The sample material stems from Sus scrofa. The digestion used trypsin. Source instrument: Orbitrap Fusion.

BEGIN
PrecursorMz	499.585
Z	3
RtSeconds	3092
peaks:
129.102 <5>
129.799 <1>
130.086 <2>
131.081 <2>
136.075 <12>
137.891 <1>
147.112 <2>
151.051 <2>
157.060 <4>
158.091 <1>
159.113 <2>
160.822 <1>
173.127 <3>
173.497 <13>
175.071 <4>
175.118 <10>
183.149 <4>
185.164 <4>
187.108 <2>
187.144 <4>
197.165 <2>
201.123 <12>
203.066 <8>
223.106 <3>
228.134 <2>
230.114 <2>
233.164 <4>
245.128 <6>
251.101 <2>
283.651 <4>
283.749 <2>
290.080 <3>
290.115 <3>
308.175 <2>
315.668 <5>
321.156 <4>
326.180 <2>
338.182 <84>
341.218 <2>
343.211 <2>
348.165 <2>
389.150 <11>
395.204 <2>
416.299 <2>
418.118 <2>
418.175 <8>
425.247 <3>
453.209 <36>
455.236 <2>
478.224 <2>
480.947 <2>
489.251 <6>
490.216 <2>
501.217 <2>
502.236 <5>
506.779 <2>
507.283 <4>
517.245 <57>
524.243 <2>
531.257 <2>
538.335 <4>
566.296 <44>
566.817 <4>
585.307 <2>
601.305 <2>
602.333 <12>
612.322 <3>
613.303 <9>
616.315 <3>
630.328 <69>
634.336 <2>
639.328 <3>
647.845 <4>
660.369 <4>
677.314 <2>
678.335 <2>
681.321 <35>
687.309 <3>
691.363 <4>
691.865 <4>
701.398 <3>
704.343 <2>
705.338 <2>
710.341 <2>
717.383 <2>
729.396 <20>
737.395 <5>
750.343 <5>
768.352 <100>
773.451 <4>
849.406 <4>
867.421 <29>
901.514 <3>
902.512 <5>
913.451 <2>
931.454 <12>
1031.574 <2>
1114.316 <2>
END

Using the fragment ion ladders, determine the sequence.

For the precursor at m/z 499.585 in charge state 3+, the neutral mass is 1495.733 Da.

The y series is read from the C-terminus and starts from water plus a proton (19.018):
y1 175.118: +156.100 = R
y2 338.182: +163.064 = Y
y3 453.209: +115.027 = D
y4 566.296: +113.087 = L/I
y5 681.321: +115.025 = D
y6 768.352: +87.031 = S
y7 867.421: +99.069 = V
From the final y ion to the whole peptide (MH+): 629.32 = a gap of unknown composition

b ions: N-terminus first, starting mass one proton (1.007):
b2 290.115: +289.108 = a gap (could be C(+58.01) + K, in either order)
b3 418.175: +128.060 = Q
b4 517.245: +99.070 = V
b5 630.328: +113.083 = L/I
b6 729.396: +99.068 = V
b8 931.454: +202.058 = a gap (could be A + M, or D + S, in either order)

Combined: [289.108]QVLVSDLDYR. These steps give only the mass of each gap. Any L could be I.

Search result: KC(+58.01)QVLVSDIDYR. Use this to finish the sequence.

KC(+58.01) weighs 289.110, for the gap of 289.108.
Total: 1495.734 Da calculated, 1495.733 Da from the precursor.

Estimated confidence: very strong, 99%
Peaks accounted for: 768.352 (y6); 338.182 (y2); 630.328 (b5); 517.245 (b4); 566.296 (y4); 453.209 (y3); 681.321 (y5); 867.421 (y7); 729.396 (b6); 602.333 (a5); 931.454 (b8); 136.075 (immonium Y); 389.150 (internal-C(+58.01)QV); 175.118 (y1); 613.303 (b5-NH3); 203.066 (internal-SD); 418.175 (b3); 489.251 (a4); 750.343 (y6-H2O); 315.668 (b5++); 502.236 (internal-C(+58.01)QVL); 175.071 (internal-SD-CO); 849.406 (y7-H2O); 321.156 (y2-NH3); 283.651 (y4++); 612.322 (b5-H2O); 290.080 (internal-C(+58.01)Q); 701.398 (a6); 290.115 (b2); 187.108 (internal-VS); 341.218 (internal-QVL); 913.451 (b8-H2O); 228.134 (internal-QV); 159.113 (internal-VS-CO); 158.091 (y1-NH3)
Likely also present: LSYTQQLEDLKR, 3+, precursor 498.60. Ions: 201.123 (b2); 416.299 (y3); 660.369 (y5); 773.451 (y6); 901.514 (y7)